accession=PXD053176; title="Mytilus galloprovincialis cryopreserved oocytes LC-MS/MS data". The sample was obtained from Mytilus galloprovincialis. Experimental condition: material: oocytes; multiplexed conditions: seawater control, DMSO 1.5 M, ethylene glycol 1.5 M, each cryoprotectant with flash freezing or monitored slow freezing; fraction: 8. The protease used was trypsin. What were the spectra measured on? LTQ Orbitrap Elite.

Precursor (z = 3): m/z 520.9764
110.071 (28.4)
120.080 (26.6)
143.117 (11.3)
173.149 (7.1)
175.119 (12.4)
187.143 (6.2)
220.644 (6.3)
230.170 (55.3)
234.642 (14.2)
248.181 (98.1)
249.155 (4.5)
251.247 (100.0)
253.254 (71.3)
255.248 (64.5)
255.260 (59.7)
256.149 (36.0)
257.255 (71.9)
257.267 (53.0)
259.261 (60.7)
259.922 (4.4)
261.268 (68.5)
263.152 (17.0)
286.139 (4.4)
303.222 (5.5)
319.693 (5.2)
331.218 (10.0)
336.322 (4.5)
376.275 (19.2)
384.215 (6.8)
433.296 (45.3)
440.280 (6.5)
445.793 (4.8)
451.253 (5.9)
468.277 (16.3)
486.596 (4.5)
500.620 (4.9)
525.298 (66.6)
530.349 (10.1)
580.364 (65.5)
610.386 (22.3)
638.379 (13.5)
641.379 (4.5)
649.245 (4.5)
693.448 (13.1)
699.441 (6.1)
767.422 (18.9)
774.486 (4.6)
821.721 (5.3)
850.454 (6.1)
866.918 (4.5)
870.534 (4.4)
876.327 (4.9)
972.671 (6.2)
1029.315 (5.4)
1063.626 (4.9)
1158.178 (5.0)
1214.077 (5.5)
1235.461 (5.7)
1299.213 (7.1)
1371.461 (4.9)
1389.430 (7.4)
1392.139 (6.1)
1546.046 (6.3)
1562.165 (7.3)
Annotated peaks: y1 376.275; y2 433.296; y3 580.364; y4 693.448; b1 331.218; b2 468.277; b2^2+ 234.642; b3 525.298; b3^2+ 263.152; b4 638.379; b4^2+ 319.693; b5 767.422; b5^2+ 384.215; b6-18 850.454; a1 303.222; a2 440.280; a4 610.386; immonium H 110.071; immonium F 120.080; whole tag 230.170
Proposed sequence: [TMT6plex]-THGIETIFGK[TMT6plex]
Probability correct: 99%
Modified residues: a TMT 6/10/11-plex tag on the N-terminus and a TMT 6/10/11-plex tag on K10 | Molecular formula: C66[13C]8H119N15[15N]2O19 | Error: -0.2 ppm | Taxon: Mytilus galloprovincialis | Measured neutral mass: 1559.907 Da